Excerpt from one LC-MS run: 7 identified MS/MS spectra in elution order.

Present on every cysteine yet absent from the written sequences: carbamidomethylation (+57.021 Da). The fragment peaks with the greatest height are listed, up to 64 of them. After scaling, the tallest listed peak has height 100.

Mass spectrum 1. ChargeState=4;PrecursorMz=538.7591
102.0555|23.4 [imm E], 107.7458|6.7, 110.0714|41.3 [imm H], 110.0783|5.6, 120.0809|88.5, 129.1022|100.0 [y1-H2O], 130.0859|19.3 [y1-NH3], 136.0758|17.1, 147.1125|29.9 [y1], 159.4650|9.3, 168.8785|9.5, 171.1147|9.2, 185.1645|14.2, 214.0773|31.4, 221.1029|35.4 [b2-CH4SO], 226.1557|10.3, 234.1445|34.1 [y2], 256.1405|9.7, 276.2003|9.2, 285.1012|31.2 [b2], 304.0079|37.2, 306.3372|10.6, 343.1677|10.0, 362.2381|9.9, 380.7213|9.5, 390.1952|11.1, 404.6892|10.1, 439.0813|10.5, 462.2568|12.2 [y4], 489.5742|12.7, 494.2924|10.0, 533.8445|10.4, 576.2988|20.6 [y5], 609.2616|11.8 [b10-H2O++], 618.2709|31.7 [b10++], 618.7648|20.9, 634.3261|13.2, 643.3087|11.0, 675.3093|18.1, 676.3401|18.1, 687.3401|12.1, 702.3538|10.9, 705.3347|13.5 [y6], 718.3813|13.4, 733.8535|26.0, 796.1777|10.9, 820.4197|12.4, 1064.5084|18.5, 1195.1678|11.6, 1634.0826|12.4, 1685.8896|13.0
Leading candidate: M(ox)HPKPCTHTELVENLDSK (90%)
Formula: C90H146N26O31S2 | Precursor mass error: -0.7 ppm

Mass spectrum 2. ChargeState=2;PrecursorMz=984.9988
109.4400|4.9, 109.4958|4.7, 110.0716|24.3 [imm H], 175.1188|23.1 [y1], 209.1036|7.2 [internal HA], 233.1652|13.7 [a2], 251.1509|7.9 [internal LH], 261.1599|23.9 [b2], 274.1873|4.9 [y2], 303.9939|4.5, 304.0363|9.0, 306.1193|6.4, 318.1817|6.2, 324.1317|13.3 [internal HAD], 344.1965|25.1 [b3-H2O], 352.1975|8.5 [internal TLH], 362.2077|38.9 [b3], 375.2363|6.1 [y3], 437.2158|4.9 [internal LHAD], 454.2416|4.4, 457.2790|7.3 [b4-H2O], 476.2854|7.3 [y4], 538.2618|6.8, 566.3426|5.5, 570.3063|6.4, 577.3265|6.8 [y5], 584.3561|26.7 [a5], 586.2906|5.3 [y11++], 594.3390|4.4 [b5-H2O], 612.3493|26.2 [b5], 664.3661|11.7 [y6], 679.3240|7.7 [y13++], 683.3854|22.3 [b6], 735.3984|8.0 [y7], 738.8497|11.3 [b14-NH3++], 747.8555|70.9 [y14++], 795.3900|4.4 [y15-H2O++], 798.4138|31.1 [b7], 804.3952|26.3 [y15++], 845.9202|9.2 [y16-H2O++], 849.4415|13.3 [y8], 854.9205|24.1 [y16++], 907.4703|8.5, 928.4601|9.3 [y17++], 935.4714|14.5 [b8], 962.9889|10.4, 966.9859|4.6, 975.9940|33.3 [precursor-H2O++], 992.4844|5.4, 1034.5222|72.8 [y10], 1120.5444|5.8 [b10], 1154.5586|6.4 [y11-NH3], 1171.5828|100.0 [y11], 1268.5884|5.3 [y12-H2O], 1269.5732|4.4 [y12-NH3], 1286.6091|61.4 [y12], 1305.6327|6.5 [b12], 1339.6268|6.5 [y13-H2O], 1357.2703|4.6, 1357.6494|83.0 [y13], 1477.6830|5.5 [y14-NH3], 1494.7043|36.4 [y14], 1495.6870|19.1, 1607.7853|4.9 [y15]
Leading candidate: IFTLHADHGQNASTTTVR (99%)
Formula: C84H133N27O28 | Precursor mass error: +0.9 ppm | From protein: Citrate synthase (gltA, A0AAI8ML63) | Protein's organism: Helicobacter cinaedi

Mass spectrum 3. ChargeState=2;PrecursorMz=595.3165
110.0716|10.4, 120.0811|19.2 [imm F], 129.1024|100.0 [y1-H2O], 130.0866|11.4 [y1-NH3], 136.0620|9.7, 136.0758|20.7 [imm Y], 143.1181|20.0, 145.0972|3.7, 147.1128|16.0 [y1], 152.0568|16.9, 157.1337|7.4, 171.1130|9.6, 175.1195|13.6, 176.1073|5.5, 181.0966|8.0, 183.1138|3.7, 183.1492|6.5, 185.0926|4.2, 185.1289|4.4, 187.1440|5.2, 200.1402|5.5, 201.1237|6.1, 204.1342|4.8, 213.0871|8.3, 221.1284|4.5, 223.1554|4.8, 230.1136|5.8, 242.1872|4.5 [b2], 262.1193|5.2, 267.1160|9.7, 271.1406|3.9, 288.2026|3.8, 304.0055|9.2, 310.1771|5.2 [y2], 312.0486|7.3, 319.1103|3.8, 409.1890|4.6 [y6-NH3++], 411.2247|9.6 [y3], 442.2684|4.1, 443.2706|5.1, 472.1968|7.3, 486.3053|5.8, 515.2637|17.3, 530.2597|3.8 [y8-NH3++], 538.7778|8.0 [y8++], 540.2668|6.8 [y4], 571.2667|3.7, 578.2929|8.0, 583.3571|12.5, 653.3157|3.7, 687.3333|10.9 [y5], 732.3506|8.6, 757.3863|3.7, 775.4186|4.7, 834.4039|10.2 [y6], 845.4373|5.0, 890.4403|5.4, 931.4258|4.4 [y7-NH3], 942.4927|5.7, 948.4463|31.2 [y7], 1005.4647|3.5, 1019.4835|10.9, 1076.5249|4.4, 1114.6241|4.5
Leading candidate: IKNFFETYK (99%)
Formula: C58H84N12O15 | Precursor mass error: +0.5 ppm | From protein: Inorganic pyrophosphatase (ppa, A0ABN0BBK3) | Protein's organism: Helicobacter cinaedi

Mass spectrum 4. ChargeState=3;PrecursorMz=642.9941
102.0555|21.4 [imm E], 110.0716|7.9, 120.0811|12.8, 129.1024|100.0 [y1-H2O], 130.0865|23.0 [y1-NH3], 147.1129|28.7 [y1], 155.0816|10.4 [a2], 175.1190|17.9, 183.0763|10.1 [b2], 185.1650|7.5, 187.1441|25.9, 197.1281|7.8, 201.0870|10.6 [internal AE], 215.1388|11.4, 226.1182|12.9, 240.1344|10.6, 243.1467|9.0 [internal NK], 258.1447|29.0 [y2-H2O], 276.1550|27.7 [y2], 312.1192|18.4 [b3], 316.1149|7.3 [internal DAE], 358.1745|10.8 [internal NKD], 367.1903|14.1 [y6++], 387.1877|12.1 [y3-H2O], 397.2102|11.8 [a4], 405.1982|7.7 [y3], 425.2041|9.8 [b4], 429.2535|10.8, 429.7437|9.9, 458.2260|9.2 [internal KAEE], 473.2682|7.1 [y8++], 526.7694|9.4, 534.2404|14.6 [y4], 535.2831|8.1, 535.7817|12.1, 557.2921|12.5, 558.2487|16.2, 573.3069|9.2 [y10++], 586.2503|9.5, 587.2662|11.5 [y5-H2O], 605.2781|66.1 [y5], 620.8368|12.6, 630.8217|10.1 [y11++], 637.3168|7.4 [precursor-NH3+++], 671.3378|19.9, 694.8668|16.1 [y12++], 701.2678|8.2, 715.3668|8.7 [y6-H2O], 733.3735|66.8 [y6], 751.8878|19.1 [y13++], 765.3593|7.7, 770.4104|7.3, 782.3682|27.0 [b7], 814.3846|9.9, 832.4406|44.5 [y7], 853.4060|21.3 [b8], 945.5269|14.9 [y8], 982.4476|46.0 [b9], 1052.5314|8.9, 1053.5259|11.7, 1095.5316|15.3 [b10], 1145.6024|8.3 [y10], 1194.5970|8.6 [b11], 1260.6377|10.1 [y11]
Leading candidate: (pyro)-QAEINKDAEIVKAEEEK (99%)
Formula: C82H135N21O32 | Precursor mass error: +1.2 ppm

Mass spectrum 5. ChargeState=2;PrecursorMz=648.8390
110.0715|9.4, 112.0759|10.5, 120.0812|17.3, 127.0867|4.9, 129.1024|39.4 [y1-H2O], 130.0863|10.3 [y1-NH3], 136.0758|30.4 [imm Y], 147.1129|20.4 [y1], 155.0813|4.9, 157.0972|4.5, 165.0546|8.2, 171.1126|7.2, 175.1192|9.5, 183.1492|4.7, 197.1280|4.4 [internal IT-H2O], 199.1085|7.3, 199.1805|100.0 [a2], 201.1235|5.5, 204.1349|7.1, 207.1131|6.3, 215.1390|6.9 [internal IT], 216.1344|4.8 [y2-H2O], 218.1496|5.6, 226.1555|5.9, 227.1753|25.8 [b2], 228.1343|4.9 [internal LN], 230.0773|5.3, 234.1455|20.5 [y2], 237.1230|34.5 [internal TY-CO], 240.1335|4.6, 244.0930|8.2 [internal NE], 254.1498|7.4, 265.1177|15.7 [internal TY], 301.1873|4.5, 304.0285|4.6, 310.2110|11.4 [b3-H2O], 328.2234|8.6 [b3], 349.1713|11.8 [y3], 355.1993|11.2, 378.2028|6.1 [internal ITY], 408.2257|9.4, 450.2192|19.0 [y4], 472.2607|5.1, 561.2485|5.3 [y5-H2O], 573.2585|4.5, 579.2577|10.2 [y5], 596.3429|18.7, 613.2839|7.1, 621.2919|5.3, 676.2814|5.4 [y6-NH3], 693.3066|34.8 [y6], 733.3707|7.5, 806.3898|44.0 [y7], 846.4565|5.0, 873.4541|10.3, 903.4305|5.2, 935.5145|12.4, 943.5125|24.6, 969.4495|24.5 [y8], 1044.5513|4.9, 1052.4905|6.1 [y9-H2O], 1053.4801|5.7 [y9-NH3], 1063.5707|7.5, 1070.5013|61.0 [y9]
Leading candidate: LITYLNETDSK (99%)
Formula: C57H93N13O21 | Precursor mass error: +2.0 ppm | From protein: Ferritin (ftnA, A0AAI8QI55) | Protein's organism: Helicobacter cinaedi

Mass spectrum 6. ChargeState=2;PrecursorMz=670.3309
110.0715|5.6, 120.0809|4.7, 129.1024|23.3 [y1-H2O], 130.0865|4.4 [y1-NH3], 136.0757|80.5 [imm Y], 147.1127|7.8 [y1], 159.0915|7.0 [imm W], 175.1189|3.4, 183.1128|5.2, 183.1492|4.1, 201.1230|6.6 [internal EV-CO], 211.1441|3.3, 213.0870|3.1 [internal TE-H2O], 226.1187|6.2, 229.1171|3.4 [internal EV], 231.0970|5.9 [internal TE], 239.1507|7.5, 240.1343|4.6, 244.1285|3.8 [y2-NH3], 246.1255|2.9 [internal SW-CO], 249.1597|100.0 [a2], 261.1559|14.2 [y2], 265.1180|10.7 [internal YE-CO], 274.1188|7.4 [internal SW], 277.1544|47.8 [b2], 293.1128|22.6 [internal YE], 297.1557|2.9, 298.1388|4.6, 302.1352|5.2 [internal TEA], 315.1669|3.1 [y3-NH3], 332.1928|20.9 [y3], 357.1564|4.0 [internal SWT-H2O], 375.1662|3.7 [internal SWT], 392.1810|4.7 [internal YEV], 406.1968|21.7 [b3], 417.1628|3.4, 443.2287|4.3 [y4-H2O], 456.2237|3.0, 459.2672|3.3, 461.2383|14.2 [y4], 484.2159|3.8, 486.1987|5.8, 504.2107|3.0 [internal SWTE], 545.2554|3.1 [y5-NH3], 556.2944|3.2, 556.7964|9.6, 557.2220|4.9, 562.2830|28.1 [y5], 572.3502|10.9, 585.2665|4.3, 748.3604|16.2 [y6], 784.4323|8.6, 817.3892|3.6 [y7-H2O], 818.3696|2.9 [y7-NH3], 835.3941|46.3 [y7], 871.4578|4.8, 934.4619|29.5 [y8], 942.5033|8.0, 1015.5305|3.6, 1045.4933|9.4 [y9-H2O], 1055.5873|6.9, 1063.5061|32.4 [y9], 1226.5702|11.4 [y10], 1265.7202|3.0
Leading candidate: IYEVSWTEANK (99%)
Formula: C61H90N14O20 | Precursor mass error: +1.2 ppm | From protein: TRAP transporter, DctQ-like membrane protein (HCBAA847_1064, A0AAI8MNS4) | Protein's organism: Helicobacter cinaedi

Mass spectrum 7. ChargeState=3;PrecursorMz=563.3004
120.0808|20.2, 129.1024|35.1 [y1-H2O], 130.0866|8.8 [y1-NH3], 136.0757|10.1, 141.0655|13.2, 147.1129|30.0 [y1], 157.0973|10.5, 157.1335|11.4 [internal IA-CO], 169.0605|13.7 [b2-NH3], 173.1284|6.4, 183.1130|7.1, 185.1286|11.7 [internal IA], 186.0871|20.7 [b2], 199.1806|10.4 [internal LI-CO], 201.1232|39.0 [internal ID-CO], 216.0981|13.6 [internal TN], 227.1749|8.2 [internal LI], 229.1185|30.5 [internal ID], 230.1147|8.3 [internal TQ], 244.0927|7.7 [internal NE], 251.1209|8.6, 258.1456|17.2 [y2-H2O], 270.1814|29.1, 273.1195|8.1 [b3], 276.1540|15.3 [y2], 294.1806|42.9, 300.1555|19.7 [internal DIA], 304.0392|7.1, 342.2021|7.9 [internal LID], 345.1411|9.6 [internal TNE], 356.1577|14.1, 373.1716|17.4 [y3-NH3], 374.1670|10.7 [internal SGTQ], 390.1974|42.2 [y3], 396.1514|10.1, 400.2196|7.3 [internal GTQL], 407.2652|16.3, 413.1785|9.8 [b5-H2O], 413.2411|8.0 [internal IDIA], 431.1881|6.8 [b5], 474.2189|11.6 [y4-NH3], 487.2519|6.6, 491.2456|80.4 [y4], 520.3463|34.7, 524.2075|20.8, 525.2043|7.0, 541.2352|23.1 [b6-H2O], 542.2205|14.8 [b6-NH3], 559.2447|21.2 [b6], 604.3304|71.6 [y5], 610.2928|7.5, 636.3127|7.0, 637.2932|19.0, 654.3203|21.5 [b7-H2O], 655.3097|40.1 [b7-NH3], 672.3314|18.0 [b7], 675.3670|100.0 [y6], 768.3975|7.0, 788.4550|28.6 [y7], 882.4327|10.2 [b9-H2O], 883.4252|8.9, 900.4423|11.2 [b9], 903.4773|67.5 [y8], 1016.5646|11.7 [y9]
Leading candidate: ANSGTQLIDIALTNEK (99%)
Formula: C71H122N20O27 | Precursor mass error: +0.3 ppm

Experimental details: This sample is of Helicobacter cinaedi CCUG 18818 = ATCC BAA-847 origin. Experimental condition: strain: ATCC BAA-847. Peptides were produced with trypsin as the protease. Instrument = Q Exactive HF.